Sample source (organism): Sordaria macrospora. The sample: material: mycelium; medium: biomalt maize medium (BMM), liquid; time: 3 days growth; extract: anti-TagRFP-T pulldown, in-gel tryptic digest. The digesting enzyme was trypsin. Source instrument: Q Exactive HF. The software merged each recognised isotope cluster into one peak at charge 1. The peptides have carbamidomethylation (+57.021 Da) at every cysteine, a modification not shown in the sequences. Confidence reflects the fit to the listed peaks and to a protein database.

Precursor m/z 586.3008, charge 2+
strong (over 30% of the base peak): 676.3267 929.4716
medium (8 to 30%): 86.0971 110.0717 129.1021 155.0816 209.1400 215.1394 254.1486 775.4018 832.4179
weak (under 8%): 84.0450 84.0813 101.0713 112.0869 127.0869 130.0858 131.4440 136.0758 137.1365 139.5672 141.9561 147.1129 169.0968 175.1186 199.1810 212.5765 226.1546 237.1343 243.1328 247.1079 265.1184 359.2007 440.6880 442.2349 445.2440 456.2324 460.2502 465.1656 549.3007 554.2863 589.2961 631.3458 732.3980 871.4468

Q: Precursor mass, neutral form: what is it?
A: Neutral mass = 2 × (m/z − 1.00728) = 1170.587 Da.

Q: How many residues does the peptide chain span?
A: 11 amino acid residues.

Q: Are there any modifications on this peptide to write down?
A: No, nothing to report.

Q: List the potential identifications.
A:
- LEPGVSETSPR 0.99

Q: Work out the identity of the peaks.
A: 84.05 (immonium E-H2O), 86.10 (immonium L/I), 112.09 (immonium R-NH3), 127.09 (int PG-CO), 155.08 (int PG), 175.12 (y1), 215.14 (a2), 243.13 (b2), 254.15 (int PGV), 359.20 (y3), 442.23 (y4-H2O), 456.23 (y9-H2O^2+), 460.25 (y4), 589.30 (y5), 676.33 (y6), 775.40 (y7), 832.42 (y8), 929.47 (y9)

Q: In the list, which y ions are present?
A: y1, y3, y4, y5, y6, y7, y8 and y9.

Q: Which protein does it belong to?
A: GUP1 protein (SMACR_05771, A0A8S8ZQ48), residues 149 to 159.